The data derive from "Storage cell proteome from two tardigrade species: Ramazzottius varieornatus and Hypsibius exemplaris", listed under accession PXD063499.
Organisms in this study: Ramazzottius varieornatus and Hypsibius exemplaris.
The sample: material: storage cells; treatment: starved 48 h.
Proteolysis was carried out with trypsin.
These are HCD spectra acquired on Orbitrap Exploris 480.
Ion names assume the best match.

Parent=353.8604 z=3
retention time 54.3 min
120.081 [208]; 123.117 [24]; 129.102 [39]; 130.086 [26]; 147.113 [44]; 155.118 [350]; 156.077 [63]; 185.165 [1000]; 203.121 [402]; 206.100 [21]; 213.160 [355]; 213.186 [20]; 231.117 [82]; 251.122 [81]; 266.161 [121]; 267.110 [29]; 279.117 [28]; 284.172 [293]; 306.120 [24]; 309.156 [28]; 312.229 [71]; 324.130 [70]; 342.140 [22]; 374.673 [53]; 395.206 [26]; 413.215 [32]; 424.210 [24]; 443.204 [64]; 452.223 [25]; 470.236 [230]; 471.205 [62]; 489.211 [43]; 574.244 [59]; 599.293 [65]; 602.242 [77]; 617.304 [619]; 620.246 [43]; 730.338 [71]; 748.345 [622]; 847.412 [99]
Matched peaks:
- F immonium, 120.081
- y1-H2O+, 129.102
- y1-NH3+, 130.086
- y1+, 147.113
- a2+, 185.165
- internal-VM-CO, 203.121
- b2+, 213.160
- internal-VM, 231.117
- internal-MF-CO, 251.122
- y2-H2O+, 266.161
- internal-EH, 267.110
- internal-MF, 279.117
- y2+, 284.172
- internal-GEH-H2O, 306.120
- y5++, 309.156
- b3+, 312.229
- internal-GEH, 324.130
- y6++, 374.673
- y3-H2O+, 395.206
- y3+, 413.215
- y7++, 424.210
- y4-H2O+, 452.223
- y4+, 470.236
- y5-H2O+, 599.293
- y5+, 617.304
- y6-H2O+, 730.338
- y6+, 748.345
- y7+, 847.412
What it could be:
* VLVMFGEHK (very high)
Modified residues: none
Formula: C49H78N12O12S
From protein: Vitellogenin (RvY_01073-1, A0A1D1UL42)
Protein positions: 1615-1623
Taxon: Ramazzottius varieornatus
Stretches of unproven order: V1-L2